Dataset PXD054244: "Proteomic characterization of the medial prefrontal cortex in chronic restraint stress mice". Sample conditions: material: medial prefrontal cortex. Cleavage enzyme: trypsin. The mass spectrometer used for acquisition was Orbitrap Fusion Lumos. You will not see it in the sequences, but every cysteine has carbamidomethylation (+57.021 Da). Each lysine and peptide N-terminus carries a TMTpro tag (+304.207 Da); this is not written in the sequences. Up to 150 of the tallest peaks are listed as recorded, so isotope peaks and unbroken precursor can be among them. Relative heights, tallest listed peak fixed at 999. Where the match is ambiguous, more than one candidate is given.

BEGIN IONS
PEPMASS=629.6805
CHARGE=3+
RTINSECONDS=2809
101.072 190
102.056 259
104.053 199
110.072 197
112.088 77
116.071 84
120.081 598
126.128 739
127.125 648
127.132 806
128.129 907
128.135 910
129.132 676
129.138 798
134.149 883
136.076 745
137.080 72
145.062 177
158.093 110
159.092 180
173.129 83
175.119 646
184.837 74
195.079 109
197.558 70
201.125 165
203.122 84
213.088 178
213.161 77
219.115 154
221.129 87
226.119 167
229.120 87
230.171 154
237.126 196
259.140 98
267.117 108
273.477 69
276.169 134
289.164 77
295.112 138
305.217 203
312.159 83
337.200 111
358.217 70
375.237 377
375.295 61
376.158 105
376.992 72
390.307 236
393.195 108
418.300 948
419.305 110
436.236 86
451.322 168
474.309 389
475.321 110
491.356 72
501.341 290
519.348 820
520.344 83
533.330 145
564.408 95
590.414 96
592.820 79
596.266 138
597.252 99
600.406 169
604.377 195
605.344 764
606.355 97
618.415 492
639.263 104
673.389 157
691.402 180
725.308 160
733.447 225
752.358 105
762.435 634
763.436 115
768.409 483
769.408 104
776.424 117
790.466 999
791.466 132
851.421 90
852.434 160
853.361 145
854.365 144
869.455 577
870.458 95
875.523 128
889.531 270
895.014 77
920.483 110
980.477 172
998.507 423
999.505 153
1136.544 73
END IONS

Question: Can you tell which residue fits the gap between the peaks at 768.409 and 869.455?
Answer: Observed 101.046, residue mass 101.048, matched to threonine (T).

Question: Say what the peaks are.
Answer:
ion	m/z
y1 +R	175.119
y2 +T	276.169
y3 +V	375.237
y4 +V	474.309
y5 +M	605.344
y6 +Y	768.409
y7 +T	869.455
y8 +E	998.507
b1 +L	418.300
b2 +T	519.348
b3 +V	618.415
b4 +D	733.447
b5 +G	790.466
b6 +V	889.531
y1-NH3	158.093
y2-NH3	259.140
y3-NH3	358.217
y7-NH3	852.434
y8-H2O	980.477
b2-H2O	501.341
b3-H2O	600.406
a1	390.307
a2	491.356
a3	590.414
TV-CO internal	173.129
TV internal	201.125
VE internal	229.120
YM-CO internal	267.117
YM internal	295.112
imm E	102.056
imm M	104.053
imm R-NH3	112.088
imm Y	136.076
whole tag	305.217
reporter ion	126.128
reporter ion	127.125
reporter ion	127.132
reporter ion	128.129
reporter ion	128.135
reporter ion	129.132
reporter ion	129.138
reporter ion	134.149
imm Y M+1	137.080
b1 M+1	419.305
y6 M+1	769.408
b5 M+1	791.466
y7 M+1	870.458
y8 M+1	999.505

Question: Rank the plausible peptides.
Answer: LTVDGVETYMVVTR - 99%

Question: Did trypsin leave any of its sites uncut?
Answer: Missed cleavages: none.

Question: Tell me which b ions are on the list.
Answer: b1, b2, b3, b4, b5 and b6.